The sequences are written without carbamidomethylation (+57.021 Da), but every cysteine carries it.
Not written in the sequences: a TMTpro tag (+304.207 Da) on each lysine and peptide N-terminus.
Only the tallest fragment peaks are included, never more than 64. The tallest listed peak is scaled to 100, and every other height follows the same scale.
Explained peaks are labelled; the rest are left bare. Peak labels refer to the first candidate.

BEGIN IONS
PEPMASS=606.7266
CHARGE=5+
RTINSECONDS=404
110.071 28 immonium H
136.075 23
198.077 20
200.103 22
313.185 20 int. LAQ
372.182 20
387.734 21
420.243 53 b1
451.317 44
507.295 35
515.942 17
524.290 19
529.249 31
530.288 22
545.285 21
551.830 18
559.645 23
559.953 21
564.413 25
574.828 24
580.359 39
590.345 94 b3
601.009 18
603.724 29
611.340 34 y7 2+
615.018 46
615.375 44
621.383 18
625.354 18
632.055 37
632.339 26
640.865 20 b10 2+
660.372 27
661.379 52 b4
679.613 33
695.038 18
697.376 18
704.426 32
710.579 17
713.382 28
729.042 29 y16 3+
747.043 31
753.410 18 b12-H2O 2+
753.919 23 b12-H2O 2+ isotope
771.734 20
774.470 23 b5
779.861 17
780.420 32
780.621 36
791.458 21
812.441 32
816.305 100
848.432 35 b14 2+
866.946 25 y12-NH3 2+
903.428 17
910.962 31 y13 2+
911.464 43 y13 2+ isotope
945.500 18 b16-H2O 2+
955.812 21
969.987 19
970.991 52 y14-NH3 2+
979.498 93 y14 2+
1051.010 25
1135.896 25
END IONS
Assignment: DLGALAQVHAENGDIVEEEQKR
Conf.: 0.99
Precursor error: -3.6 ppm; Cleavages seen: 10 of 21; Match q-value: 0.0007; Protein: Dihydropyrimidinase-related protein 4 (DPYSL4, O14531); Observed mass: 3028.597 Da; Stretches of unproven order: L2-G3, Q7-V8, E11-D14, V16-R22

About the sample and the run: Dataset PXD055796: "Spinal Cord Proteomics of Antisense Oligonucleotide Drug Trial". Sample source (organism): Homo sapiens. Conditions of this sample: run type: fraction series; material: spinal cord tissue; extract: high-pH reversed-phase peptide fraction; fraction: 60. Digestion was done with trypsin. Acquisition: HCD on Orbitrap Astral.